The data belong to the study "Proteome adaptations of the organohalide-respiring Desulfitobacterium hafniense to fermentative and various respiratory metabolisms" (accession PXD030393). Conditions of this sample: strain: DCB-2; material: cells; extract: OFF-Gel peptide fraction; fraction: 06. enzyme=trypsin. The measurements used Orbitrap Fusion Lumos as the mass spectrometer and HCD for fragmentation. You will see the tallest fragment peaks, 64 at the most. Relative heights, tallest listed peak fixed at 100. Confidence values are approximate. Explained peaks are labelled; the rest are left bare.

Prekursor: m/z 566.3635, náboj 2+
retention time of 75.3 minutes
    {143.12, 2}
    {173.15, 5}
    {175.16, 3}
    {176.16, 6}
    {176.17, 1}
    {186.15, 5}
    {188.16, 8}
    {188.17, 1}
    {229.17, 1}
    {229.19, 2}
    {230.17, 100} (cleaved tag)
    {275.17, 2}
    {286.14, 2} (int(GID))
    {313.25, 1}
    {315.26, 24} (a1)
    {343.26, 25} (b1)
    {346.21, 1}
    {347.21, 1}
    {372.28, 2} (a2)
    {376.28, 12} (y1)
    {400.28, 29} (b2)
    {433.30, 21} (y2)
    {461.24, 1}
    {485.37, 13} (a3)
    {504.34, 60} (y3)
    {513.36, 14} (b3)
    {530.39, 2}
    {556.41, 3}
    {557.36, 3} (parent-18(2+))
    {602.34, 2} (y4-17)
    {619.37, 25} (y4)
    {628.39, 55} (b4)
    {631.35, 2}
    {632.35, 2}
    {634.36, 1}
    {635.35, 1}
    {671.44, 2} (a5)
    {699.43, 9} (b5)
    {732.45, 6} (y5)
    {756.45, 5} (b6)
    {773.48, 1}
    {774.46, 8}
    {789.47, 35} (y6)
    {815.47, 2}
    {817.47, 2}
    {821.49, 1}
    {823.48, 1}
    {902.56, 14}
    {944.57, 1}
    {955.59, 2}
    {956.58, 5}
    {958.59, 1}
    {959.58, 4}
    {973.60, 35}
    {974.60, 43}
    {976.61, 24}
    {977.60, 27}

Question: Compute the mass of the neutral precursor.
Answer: M = (m/z − 1.00728) × 2 = 1130.712 Da.

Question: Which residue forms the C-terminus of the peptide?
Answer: K, lysine.

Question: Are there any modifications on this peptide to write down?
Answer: Yes. Present: a TMT 6/10/11-plex tag on the N-terminus and a TMT 6/10/11-plex tag on K7.

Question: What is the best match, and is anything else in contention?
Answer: (tmt)-LGIDAGK(tmt) - 99%

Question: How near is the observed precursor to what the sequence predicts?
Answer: Calc. m/z 566.3605, error +5.2 ppm.

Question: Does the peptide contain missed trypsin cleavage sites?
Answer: No missed sites.

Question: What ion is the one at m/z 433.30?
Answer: The identity of the m/z 433.30 peak is y2: the last 2 residues (GK), charge 1+.

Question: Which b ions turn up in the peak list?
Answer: b1, b2, b3, b4, b5 and b6.